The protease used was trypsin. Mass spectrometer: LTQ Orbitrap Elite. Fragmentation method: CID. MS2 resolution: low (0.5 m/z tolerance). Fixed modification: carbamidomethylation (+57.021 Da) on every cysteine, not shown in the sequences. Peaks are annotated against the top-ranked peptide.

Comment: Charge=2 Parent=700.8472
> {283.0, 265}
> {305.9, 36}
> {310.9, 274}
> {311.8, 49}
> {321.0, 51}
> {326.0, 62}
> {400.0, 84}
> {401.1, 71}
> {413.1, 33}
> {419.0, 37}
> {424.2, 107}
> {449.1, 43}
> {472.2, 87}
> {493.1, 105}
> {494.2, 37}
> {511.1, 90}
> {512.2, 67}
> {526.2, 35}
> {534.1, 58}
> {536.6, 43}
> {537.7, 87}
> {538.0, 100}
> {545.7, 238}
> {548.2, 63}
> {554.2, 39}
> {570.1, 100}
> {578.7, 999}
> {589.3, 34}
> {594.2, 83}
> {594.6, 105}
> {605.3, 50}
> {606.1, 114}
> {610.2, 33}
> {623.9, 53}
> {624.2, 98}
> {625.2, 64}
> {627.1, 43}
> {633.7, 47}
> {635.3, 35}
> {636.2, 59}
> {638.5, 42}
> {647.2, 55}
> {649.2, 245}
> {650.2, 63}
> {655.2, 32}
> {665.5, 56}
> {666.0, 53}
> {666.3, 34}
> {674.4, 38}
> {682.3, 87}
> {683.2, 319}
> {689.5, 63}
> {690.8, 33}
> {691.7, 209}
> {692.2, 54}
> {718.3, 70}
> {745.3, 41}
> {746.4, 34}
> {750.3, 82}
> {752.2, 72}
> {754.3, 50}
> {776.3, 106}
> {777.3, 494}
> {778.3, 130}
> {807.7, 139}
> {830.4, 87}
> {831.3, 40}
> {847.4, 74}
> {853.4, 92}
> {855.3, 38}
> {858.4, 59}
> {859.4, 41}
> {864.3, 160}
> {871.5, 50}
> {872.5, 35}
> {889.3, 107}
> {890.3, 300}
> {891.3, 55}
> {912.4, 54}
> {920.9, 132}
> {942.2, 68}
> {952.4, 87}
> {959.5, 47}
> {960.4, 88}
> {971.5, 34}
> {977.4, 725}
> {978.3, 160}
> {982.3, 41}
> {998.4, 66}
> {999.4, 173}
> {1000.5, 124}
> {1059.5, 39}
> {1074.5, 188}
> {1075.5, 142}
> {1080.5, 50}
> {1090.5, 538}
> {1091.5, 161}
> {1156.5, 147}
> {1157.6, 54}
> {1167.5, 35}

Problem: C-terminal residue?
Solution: Arginine (R).

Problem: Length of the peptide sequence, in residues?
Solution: The peptide is 11 residues long.

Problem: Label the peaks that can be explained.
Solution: 534.1 = y4, 649.2 = y5 +D, 777.3 = y6 +Q, 890.3 = y7 +L, 977.4 = y8 +S, 1090.5 = y9 +L, 545.7 = y9^2+, 310.9 = b2 +FY, 424.2 = b3 +L, 511.1 = b4 +S, 624.2 = b5 +L, 752.2 = b6 +Q, 982.3 = b8 +DD, 960.4 = y8-NH3, 493.1 = b4-H2O, 283.0 = a2, 691.7 = precursor-H2O^2+, 650.2 = y5 13C, 778.3 = y6 13C, 891.3 = y7 13C, 978.3 = y8 13C, 1091.5 = y9 13C

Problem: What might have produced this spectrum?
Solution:
1) FYLSLQDDLMR [high, 99%]

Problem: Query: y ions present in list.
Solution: y4, y5, y6, y7, y8 and y9.

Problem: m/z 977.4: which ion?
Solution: The m/z 977.4 peak is y8, meaning the last 8 residues (SLQDDLMR), charge 1+.

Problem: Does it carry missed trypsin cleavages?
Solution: No missed cleavages.

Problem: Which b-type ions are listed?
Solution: b2, b3, b4, b5, b6 and b8.